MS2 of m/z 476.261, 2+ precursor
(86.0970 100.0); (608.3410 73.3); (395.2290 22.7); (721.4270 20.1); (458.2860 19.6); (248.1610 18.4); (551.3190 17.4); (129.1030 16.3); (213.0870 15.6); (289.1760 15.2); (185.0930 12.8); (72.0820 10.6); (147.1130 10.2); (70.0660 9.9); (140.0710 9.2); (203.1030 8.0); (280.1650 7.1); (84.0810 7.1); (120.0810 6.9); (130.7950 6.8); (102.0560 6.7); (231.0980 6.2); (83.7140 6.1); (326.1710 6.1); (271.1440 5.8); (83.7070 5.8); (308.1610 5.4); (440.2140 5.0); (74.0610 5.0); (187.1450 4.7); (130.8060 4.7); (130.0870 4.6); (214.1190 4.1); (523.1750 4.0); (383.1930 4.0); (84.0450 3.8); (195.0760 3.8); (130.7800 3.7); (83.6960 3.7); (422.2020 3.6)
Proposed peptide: ETLGGVFTK - very strong
Mods: none
Molecular formula: C43H70N10O14
Calculated monoisotopic mass: 950.5073 Da
Explained intensity: 74%
Bond coverage: 6 of 8
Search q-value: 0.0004
Species: Homo sapiens
Observed mass: 950.507 Da
Marked peaks: 86.0970 = imm L/I, 608.3410 = y6, 395.2290 = y3, 721.4270 = y7, 248.1610 = y2, 551.3190 = y5, 129.1030 = y1-H2O, 213.0870 = b2-H2O, 72.0820 = imm V, 147.1130 = y1, 203.1030 = a2, 84.0810 = imm K-NH3, 120.0810 = imm F, 102.0560 = a1, 231.0980 = b2, 326.1710 = b3-H2O, 440.2140 = b5-H2O, 74.0610 = imm T, 130.0870 = y1-NH3, 214.1190 = internal GGV, 383.1930 = b4-H2O, 84.0450 = imm E-H2O

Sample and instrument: The sample is from Homo sapiens. Recorded for this sample: material: leukemic blasts; clinical group: acute myeloid leukemia; extract: MHC class I peptides. Enzyme: none (no digestion step). Acquired on Q Exactive HF.